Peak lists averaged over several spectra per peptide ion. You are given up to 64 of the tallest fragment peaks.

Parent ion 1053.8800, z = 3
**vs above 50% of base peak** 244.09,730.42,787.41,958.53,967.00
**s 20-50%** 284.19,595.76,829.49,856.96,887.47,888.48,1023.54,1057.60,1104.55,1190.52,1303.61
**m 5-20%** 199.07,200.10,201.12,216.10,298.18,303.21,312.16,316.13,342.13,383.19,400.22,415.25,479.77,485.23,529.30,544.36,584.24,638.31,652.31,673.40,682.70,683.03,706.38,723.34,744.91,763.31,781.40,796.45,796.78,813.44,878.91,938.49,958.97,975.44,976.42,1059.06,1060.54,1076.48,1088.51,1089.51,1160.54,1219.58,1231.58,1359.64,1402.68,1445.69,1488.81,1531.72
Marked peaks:
y2	303.21
y4	544.36
y5	673.40
y6	730.42
y7	829.49
y7^2+	415.25
y8	958.53
y8^2+	479.77
y9	1057.60
y9^2+	529.30
y13	1488.81
y13^2+	744.91
y14^2+	813.44
y15^2+	856.96
y17^2+	967.00
y18^2+	1023.54
y19^2+	1059.06
internal GAA	200.10
internal DGA	244.09
Candidates, best first:
#1 SVQPLM[Oxidation]KDGAALGYSHGFNIVEVGEQIRK [almost certain, 98%]
Intensity explained: 50%; Bond coverage: 13 of 28

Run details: This one is from Escherichia coli. Fragmentation: HCD.